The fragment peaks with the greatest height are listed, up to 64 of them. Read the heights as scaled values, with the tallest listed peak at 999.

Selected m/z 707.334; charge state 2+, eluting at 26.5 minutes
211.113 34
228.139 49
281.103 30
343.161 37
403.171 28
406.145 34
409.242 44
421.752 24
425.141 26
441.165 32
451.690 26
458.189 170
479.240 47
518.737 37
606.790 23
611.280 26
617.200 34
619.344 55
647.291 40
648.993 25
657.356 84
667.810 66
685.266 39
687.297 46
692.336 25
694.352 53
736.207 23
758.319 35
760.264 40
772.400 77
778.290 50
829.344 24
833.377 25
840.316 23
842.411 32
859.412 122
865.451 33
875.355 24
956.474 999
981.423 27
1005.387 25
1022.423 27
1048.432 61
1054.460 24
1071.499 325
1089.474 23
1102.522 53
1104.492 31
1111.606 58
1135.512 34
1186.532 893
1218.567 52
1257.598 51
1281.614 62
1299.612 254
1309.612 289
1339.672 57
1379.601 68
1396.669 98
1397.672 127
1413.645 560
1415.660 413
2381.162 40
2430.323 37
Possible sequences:
- NLDDPSDTFVYK (0.99)
Mods: none
Elemental formula: C63H92N14O23
Calculated mass: 1412.6460 Da
Matched intensity: 50%
Bonds covered: 9 of 11
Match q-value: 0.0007
Stretches of unproven order: T8-F9, Y11-K12
Assignments: 343.161 b3 | 409.242 y3 | 441.165 b4-NH3 | 458.189 b4 | 657.356 y5 | 772.400 y6 | 859.412 y7 | 956.474 y8 | 1054.460 y9-NH3 | 1071.499 y9 | 1104.492 b10 | 1186.532 y10 | 1281.614 y11-H2O | 1299.612 y11

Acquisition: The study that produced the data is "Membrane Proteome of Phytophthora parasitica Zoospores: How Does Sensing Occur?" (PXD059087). organism=Phytophthora nicotianae. Recorded for this sample: material: zoospore cell body membrane fraction; time: zoospore stage; medium: V8 liquid medium, then 2% water agar for 7 days, zoospores released in water; extract: membrane-enriched (Mem-PER), SDS-PAGE gel band in-gel tryptic digest. Enzymatic digestion was performed using trypsin. What were the spectra measured on? timsTOF Pro.